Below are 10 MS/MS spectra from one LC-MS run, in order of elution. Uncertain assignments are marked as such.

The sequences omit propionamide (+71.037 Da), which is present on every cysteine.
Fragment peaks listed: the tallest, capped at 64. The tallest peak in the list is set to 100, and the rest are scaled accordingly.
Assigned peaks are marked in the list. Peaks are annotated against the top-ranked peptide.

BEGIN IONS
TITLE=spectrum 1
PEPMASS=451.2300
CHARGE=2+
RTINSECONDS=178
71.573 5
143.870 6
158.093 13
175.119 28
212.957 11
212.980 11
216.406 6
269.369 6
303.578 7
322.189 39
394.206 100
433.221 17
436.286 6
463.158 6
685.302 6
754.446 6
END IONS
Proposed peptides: not identified
Observed mass: 900.445 Da

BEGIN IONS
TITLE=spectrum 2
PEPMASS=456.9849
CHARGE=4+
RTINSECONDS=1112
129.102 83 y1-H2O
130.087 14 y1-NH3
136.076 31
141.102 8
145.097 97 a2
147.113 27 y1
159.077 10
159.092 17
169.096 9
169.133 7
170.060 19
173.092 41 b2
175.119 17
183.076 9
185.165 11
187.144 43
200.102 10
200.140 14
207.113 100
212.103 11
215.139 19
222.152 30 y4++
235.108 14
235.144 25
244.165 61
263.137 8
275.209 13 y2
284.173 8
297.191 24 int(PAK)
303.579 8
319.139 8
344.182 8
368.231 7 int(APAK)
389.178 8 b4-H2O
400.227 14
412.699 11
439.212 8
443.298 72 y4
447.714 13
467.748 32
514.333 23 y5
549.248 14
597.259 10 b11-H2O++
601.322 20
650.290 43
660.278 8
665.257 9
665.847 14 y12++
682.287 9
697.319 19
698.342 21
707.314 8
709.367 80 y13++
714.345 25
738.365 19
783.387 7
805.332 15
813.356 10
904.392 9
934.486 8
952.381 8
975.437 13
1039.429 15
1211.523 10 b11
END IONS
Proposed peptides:
1. TASFSESRTDEVAPAKK selected as M+1 99%
Monoisotopic mass: 1822.9061 Da
Bond coverage: 8 of 16
Protein's organism: Bos taurus
Observed mass: 1823.910 Da (M+1 peak)

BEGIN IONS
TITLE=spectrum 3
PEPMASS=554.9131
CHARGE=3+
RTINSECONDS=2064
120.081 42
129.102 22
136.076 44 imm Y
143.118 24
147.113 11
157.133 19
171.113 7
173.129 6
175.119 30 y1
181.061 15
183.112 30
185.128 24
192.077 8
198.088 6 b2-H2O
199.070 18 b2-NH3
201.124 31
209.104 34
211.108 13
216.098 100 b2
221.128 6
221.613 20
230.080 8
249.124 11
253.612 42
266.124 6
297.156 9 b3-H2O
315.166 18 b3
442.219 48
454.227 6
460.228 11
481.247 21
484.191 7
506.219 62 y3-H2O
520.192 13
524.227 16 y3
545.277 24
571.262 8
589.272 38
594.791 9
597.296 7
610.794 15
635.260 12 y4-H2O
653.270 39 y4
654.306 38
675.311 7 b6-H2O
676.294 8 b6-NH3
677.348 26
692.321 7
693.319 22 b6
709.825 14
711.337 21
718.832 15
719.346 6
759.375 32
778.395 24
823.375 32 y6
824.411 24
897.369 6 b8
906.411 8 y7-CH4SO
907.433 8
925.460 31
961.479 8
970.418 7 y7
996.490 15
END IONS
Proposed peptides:
1. SQVTNYM[Oxidation]GIEWM[Dioxidation]R 45%
2. SQVTNYM[Oxidation]GIEW[Dioxidation]MR 40%
These differ only in where the modification sits.
Observed mass: 1661.717 Da

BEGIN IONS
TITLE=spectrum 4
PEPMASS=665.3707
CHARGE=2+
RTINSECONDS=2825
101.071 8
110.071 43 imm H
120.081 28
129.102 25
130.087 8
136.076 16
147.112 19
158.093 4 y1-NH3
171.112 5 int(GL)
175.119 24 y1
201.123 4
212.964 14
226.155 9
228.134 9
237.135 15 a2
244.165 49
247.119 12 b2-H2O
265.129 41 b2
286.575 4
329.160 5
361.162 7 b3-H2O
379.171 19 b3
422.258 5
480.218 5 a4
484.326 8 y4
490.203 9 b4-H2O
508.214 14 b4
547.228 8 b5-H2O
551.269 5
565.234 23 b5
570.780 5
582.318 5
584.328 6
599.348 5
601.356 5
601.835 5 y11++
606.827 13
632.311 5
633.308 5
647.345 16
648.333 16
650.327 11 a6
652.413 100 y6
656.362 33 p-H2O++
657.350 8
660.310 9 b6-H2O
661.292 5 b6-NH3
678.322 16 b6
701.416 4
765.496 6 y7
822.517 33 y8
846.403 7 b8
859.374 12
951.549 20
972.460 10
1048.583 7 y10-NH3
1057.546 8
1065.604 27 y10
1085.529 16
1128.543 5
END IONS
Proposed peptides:
1. [Formyl]-VHNEGLPAPIVR 85%
Monoisotopic mass: 1328.7201 Da
Precursor error: +5.1 ppm
Bond coverage: 8 of 11
Protein's organism: Bos taurus
Observed mass: 1328.727 Da

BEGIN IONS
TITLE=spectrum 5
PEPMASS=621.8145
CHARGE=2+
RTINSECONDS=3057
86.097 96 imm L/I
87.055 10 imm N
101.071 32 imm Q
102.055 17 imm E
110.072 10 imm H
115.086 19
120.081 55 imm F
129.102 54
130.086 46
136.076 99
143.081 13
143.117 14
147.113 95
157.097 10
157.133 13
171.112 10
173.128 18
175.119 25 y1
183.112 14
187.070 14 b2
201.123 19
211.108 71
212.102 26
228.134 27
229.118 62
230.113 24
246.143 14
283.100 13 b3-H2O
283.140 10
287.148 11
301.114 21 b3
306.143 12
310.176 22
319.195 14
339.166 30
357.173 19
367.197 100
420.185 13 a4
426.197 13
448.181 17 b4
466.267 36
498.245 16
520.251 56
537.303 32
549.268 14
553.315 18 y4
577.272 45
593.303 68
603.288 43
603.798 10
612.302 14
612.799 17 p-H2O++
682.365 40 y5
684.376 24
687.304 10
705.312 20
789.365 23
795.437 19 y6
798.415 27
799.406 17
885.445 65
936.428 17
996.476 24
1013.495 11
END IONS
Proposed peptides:
1. S[Formyl]ANFIEHLQR 35%
2. [Formyl]-SANFIEHLQR 20%
These differ only in where the modification sits.
Observed mass: 1241.614 Da

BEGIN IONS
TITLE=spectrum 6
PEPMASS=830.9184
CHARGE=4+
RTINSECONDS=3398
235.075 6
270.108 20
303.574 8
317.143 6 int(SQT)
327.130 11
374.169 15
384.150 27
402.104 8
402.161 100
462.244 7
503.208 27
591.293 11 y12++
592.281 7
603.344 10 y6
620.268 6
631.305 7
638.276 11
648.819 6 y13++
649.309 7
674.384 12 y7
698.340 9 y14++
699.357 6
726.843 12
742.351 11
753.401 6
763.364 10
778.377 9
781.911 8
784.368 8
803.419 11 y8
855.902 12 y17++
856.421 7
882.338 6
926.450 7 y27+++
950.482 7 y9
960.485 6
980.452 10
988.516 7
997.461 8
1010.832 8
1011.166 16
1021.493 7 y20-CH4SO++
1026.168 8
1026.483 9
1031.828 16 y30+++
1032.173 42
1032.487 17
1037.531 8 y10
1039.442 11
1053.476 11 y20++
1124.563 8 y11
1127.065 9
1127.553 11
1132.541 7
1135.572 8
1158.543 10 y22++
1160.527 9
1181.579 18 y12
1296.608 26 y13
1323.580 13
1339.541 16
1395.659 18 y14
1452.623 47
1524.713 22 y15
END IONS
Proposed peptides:
1. LISQTGPVHAPIFTM[Oxidation]SVEVDGSSFEASGPSKK selected as M+1 85%
Monoisotopic mass: 3318.6442 Da
Bond coverage: 15 of 31
Protein's organism: Bos taurus
Observed mass: 3319.644 Da (M+1 peak)

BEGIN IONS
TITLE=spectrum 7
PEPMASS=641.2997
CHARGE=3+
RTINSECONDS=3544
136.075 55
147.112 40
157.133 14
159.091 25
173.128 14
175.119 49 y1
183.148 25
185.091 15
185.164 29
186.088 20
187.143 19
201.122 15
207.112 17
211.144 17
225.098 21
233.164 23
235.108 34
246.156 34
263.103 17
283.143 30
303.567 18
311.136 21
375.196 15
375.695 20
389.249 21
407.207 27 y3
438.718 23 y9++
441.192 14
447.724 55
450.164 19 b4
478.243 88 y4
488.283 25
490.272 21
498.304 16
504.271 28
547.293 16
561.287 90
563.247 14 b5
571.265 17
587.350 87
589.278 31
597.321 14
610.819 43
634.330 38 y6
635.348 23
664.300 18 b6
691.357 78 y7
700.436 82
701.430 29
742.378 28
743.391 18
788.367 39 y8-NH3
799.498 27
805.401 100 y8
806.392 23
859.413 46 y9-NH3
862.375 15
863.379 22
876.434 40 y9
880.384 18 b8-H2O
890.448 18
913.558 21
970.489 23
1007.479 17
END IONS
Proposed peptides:
1. SSQM[Oxidation]ITFSFANGGVATMR selected as M+1 90%
Monoisotopic mass: 1919.8870 Da
Bond coverage: 10 of 17
Protein's organism: Bos taurus
Observed mass: 1920.877 Da (M+1 peak)

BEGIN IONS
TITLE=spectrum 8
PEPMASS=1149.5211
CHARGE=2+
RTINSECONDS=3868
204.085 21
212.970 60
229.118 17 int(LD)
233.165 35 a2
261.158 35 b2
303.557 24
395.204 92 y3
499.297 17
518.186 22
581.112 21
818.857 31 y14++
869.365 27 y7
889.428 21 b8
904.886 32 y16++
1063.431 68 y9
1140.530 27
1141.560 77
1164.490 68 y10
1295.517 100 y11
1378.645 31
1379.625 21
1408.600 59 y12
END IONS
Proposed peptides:
1. FLLDGDEVIMTGHCQGDGYR selected as M+1 90%
Monoisotopic mass: 2296.0253 Da
Bond coverage: 9 of 19
Protein's organism: Bos taurus
Observed mass: 2297.028 Da (M+1 peak)

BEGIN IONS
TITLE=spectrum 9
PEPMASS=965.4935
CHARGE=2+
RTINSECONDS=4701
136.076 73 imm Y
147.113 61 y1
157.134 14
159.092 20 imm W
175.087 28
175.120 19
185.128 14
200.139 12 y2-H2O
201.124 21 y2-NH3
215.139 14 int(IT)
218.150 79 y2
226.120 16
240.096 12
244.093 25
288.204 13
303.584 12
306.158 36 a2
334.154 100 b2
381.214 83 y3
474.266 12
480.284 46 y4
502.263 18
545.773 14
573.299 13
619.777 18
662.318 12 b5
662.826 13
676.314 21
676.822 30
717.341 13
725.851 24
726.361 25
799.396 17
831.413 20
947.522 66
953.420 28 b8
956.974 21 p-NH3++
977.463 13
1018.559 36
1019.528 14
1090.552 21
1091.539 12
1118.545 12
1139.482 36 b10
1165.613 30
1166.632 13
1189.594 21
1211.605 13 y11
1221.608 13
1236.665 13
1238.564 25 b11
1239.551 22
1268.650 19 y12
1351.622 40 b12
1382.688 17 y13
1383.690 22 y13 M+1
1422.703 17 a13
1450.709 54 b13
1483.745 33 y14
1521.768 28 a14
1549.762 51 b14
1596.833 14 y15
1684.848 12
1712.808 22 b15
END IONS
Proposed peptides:
1. FWITNGPDADVLVVYAK + a sodium ion in place of a proton (+21.982 Da) (site open) 90%
Protein's organism: Bos taurus
Observed mass: 1928.972 Da

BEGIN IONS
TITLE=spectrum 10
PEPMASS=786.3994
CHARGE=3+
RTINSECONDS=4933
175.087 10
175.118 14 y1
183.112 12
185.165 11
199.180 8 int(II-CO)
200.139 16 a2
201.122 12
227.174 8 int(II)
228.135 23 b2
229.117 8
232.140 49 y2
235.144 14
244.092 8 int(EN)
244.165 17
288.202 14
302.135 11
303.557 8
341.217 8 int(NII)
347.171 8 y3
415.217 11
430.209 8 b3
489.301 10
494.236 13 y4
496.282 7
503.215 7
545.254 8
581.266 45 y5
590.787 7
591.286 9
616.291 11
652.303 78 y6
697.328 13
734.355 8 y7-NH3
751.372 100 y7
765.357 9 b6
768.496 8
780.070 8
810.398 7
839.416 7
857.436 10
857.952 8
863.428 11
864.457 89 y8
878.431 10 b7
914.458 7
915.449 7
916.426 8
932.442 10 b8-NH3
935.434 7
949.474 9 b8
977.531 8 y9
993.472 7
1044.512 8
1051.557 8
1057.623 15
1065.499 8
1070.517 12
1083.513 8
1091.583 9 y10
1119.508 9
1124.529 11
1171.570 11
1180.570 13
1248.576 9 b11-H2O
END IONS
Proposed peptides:
1. LNW[Oxidation]ATYLASTENIIVASFDGR 90%
Monoisotopic mass: 2356.1699 Da
Precursor error: +2.7 ppm
Bond coverage: 15 of 20
Protein's organism: Bos taurus
Observed mass: 2356.176 Da

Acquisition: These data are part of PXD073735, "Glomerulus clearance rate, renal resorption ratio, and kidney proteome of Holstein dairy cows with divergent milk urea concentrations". The sample comes from Bos taurus. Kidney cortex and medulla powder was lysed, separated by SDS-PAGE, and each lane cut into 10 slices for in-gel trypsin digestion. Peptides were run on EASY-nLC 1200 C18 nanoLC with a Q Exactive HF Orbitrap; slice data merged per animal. Experimental condition: strain: German Holstein; material: kidney cortex and medulla; medium: total mixed ration, 15% crude protein. Digestion: trypsin. Data acquired on Q Exactive HF.